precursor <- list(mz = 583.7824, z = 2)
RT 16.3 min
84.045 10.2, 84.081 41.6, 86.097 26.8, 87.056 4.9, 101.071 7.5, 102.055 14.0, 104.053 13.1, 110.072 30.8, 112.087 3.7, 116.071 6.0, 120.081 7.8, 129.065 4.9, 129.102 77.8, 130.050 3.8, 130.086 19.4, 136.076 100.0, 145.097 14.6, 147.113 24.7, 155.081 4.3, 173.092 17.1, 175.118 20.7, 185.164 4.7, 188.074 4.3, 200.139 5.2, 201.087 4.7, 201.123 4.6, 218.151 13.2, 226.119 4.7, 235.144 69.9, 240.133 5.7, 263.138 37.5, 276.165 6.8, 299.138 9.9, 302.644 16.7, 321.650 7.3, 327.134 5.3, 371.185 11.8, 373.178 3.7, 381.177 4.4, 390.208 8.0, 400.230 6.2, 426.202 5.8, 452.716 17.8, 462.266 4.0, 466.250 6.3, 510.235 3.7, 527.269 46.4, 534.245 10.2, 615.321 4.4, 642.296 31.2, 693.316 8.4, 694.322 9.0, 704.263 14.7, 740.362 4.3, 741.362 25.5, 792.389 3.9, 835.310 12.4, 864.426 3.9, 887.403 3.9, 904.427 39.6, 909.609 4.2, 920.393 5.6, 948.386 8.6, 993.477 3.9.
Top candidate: VYYVDHNTR, confident
Calculated mass: 1165.5516 Da
Matched intensity: 52%
Cleavages seen: 8 of 8
Protein match: HECT-type E3 ubiquitin transferase (EmuJ_000163200, A0A087VZN3)
Location: 310-318
Species: Echinococcus multilocularis
Precursor neutral mass: 1165.550 Da
Residues whose order the peaks leave open: none
Fragment ions: 175.118 is y(1), 276.165 is y(2), 390.208 is y(3), 527.269 is y(4), 642.296 is y(5), 321.650 is y(5)^2+, 741.362 is y(6), 371.185 is y(6)^2+, 904.427 is y(7), 452.716 is y(7)^2+, 534.245 is y(8)^2+, 263.138 is b(2), 426.202 is b(3), 373.178 is y(3)-17, 510.235 is y(4)-17, 887.403 is y(7)-17, 235.144 is a(2), 299.138 is YY-28 internal, 327.134 is YY internal, 87.056 is imm N, 110.072 is imm H, 112.087 is imm R-17, 136.076 is imm Y

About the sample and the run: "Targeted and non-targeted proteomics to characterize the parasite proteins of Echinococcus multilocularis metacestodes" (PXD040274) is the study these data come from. Sample species: Echinococcus multilocularis. The sample: material: metacestode vesicle tissue; method: nanoLC C18, Q Exactive, data-dependent label-free. The sample was digested using trypsin. The spectra were recorded with HCD fragmentation.